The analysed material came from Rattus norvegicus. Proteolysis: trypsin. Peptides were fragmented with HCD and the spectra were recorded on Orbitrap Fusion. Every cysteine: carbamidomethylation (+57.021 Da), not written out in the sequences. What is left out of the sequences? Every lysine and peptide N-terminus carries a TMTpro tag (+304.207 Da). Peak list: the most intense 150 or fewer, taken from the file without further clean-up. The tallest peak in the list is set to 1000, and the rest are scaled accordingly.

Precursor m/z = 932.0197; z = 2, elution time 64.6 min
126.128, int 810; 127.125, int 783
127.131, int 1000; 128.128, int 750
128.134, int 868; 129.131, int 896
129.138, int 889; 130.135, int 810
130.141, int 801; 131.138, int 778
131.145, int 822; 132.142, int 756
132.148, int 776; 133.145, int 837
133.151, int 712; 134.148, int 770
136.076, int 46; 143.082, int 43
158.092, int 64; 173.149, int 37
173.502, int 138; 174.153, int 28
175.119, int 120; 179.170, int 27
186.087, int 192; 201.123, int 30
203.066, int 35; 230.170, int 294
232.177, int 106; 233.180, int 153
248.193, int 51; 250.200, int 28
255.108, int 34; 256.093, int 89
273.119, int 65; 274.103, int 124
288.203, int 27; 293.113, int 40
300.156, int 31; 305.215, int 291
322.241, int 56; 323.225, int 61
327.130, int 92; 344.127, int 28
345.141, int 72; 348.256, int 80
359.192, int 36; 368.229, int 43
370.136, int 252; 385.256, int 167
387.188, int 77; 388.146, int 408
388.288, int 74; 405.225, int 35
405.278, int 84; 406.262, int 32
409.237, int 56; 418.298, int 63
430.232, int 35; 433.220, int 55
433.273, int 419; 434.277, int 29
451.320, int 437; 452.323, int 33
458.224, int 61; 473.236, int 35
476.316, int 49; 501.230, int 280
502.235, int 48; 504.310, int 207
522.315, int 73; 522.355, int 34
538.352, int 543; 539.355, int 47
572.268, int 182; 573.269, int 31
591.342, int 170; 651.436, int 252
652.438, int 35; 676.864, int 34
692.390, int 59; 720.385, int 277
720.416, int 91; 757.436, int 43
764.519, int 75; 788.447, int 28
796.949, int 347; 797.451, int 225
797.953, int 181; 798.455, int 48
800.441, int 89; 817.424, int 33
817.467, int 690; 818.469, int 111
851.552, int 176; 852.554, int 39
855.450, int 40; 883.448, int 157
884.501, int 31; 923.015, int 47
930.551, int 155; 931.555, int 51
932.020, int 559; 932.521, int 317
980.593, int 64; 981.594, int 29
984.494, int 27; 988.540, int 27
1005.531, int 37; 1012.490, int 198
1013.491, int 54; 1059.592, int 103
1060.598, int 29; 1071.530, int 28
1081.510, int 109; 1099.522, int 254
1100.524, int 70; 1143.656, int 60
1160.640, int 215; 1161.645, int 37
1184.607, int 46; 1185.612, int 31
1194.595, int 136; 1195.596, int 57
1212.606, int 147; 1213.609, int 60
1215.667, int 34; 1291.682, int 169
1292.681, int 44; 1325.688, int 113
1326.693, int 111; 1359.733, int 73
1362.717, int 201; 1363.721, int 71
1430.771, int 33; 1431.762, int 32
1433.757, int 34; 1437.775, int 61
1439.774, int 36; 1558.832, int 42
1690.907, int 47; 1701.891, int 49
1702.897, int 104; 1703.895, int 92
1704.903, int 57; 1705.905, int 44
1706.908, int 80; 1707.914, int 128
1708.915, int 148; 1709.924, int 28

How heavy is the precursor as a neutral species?
Neutral mass = 2 × (m/z − 1.00728) = 1862.025 Da.

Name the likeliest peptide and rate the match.
#1 QASEYESLISK | 0.99

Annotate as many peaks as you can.
451.32: y1 +K
538.35: y2 +S
651.44: y3 +I
764.52: y4 +L
851.55: y5 +S
980.59: y6 +E
1143.66: y7 +Y
1359.73: y9 +SE
1430.77: y10 +A
433.27: b1 +Q
504.31: b2 +A
591.34: b3 +S
720.39: b4 +E
883.45: b5 +Y
1012.49: b6 +E
1099.52: b7 +S
1212.61: b8 +L
1325.69: b9 +I
1081.51: b7-H2O
1194.60: b8-H2O
405.28: a1
476.32: a2
692.39: a4
855.45: a5
984.49: a6
1071.53: a7
1184.61: a8
923.02: prec-H2O²⁺
932.02: prec²⁺
136.08: immonium Y
305.22: whole tag
126.13: reporter
127.13: reporter
127.13: reporter
128.13: reporter
128.13: reporter
129.13: reporter
129.14: reporter
130.14: reporter
130.14: reporter
131.14: reporter
131.15: reporter
132.14: reporter
132.15: reporter
133.15: reporter
133.15: reporter
134.15: reporter
434.28: b1 13C
452.32: y1 13C
539.36: y2 13C
652.44: y3 13C
852.55: y5 13C
932.52: prec²⁺ 13C
981.59: y6 13C
1013.49: b6 13C
1100.52: b7 13C
1185.61: a8 13C
1195.60: b8-H2O 13C
1213.61: b8 13C
1326.69: b9 13C